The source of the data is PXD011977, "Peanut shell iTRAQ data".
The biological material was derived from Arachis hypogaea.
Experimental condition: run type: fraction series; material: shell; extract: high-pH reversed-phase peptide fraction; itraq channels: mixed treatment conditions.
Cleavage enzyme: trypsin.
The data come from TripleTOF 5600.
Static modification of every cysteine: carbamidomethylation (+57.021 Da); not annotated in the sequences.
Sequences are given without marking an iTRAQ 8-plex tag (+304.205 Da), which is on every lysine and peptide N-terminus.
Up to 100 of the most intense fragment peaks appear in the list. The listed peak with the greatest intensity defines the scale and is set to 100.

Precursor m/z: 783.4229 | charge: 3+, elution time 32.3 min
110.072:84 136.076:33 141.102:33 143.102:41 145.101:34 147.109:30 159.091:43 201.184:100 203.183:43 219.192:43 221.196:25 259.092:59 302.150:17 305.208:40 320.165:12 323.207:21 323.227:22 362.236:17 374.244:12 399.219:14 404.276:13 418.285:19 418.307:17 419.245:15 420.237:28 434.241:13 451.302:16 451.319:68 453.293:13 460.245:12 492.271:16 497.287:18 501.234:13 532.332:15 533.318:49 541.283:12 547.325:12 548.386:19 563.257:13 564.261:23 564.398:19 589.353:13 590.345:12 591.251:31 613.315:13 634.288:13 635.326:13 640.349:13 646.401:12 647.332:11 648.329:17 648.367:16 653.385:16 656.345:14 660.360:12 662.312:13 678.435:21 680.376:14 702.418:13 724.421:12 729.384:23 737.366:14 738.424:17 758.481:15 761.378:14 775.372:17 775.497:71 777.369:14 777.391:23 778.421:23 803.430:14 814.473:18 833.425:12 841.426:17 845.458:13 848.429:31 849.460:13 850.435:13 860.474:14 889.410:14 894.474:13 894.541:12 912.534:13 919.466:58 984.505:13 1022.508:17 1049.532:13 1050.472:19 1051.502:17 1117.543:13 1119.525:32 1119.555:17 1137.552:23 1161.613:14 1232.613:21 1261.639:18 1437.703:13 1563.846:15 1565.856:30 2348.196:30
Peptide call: IDDEAAMSLWHPNLK
How sure: firm, 99%
Lower-ranked matches: none
Mods: only the fixed ones
Elemental formula: C91[13C]14H166N26[15N]2O30S
Calculated mass: 2347.2456 Da
Mass error: +0.6 ppm
Intensity explained: 25%
Source protein: fructokinase (Ahy_B08g094306, A0A444Y8R8)
Observed mass: 2347.247 Da
Fragment assignments:
110.072: immonium H
159.091: immonium W
451.319: y1+
533.318: b2+
564.398: y2+
678.435: y3+
758.481: y4-NH3+
775.497: y4+
777.391: b4+
848.429: b5+
919.466: b6+
1119.525: b8-H2O+
1137.552: b8+
1232.613: b9-H2O+